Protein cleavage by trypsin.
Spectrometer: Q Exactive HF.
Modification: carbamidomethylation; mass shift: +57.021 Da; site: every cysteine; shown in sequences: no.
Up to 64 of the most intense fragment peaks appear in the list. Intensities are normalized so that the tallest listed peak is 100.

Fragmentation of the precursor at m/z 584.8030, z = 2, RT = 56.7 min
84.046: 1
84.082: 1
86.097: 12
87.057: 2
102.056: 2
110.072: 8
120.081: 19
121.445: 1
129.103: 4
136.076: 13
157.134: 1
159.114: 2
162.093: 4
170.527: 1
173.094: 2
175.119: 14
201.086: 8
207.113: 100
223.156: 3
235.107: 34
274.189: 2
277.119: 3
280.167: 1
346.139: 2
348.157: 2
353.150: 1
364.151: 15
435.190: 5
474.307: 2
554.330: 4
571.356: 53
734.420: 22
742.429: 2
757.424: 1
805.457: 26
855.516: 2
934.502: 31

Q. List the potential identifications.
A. SFEAYPSLVR
Conf.: 99%
Alternatives: none in contention

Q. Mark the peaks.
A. 175.119 (y1) | 274.189 (y2) | 474.307 (y4) | 571.356 (y5) | 734.420 (y6) | 805.457 (y7) | 934.502 (y8) | 235.107 (b2) | 364.151 (b3) | 435.190 (b4) | 554.330 (y5-17) | 346.139 (b3-18) | 207.113 (a2) | 173.094 (int. EA-28) | 201.086 (int. EA) | 277.119 (int. FE) | 348.157 (int. FEA) | 84.046 (Imm-E-18) | 86.097 (Imm-L/I) | 102.056 (Imm-E) | 120.081 (Imm-F) | 136.076 (Imm-Y)